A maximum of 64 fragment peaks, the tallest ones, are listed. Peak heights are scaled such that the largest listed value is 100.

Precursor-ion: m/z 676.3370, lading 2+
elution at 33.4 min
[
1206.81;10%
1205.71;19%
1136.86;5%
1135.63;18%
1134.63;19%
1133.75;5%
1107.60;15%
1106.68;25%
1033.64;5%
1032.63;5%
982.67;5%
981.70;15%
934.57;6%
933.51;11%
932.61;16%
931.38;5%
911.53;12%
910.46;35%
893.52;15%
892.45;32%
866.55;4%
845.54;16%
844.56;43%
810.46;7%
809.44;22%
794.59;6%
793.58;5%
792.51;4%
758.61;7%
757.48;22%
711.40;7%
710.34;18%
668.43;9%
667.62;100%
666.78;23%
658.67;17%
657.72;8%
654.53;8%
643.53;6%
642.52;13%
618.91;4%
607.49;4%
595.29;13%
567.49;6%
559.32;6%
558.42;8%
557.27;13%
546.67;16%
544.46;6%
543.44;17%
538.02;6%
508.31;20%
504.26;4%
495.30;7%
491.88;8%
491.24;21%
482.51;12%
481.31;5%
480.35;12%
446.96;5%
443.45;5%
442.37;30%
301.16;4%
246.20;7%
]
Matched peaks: y2 at 246.20, y4 at 442.37, y5 at 543.44, y6 at 642.52, y7 at 757.48, y8 at 844.56, y9 at 981.70, b4 at 508.31, b5 at 595.29, b6 at 710.34, b7 at 809.44, b8 at 910.46, b10 at 1106.68, b11 at 1205.71, y9-H2O^2+ at 482.51, b4-NH3 at 491.24, b7-NH3 at 792.51, b8-H2O at 892.45, a4 at 480.35, parent-H2O^2+ at 667.62, y4 iso1 at 443.45, y5 iso1 at 544.46, y6 iso1 at 643.53, b6 iso1 at 711.40, y7 iso1 at 758.61, b7 iso1 at 810.46, y8 iso1 at 845.54, b8-H2O iso1 at 893.52, b8 iso1 at 911.53, y9 iso1 at 982.67, b10 iso1 at 1107.60, b11 iso1 at 1206.81
Assignment: [Gln->pyro-Glu]-QMQHSDVTPVVK
Chance of being right: 99%
Could also be: none close
Elemental formula: C58H94N16O19S | Monoisotopic mass: 1350.6602 Da | Mass error: -0.5 ppm | Share of listed intensity explained: 69% | Backbone bonds with an ion: 8 of 11 | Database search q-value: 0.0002 | From protein: Ferredoxin (CD630_02950, Q18D37) | Position in protein: 182-193 | Species: Clostridioides difficile | Order taken from the database: Q1-Q3, P9-V10

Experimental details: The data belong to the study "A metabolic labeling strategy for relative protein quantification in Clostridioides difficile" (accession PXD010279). The sample is from Clostridioides difficile 630. The sample: strain: 630Δerm; material: cells; extract: cytosolic protein fraction; medium: brain heart infusion (BHI) complex medium; time: late exponential phase; internal standard: 15N-labelled cells grown on 15N-CDCM. Proteolysis: trypsin. Fragmentation by CID; spectra measured on LTQ Orbitrap Velos. Fragment tolerance: 0.5 m/z.